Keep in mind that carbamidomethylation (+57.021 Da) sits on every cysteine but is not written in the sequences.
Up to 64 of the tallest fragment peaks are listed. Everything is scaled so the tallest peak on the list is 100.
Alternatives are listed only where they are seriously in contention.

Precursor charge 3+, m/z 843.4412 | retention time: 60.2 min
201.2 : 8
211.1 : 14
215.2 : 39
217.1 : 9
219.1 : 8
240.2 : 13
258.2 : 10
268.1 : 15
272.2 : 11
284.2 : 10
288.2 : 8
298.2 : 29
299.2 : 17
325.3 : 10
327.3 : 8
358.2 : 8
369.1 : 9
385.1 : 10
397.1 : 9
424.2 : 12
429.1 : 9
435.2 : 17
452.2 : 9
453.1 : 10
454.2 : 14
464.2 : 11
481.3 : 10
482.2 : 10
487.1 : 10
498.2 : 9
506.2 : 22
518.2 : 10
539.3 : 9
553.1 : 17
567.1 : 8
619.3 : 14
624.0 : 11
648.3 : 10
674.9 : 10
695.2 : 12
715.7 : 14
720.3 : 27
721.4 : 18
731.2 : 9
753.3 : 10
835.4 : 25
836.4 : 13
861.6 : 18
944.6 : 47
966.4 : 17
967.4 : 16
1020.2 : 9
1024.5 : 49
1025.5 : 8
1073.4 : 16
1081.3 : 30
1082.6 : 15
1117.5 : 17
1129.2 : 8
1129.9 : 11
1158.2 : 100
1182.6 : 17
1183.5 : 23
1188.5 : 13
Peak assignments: y2 +IR = 288.2, y3 +F = 435.2, y4 +A = 506.2, y5 +L = 619.3, y6 +T = 720.3, y7 +D = 835.4, y8 +M = 966.4, y10 +TD = 1182.6, y11++ +L = 648.3, y19++ = 1024.5, y21++ +PI = 1129.2, b2 +TL = 215.2, b3 +G = 272.2, b4 +P = 369.1, b5 +I = 482.2, b6 +G = 539.3, b5-H2O = 464.2, a5 = 454.2, y7 isotope = 836.4
Best match: TLGPIGGVIHCAGLTDMDTLAFIR
Match probability: 0.99
Modifications: only the fixed ones; Molecular formula: C111H182N30O33S2; Monoisotopic mass: 2527.2927 Da; Explained intensity: 32%; Bonds covered: 14 of 23; Observed mass: 2527.302 Da

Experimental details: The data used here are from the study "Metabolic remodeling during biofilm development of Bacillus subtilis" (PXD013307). Species sampled: Bacillus subtilis subsp. subtilis NCIB 3610 = ATCC 6051 = DSM 10. Sample details: strain: NCIB 3610; material: pellicle biofilm cells; time: 32 h. Digest: trypsin. The peptide ions were fragmented by HCD. Low-resolution MS/MS; allow 0.5 m/z on fragment masses.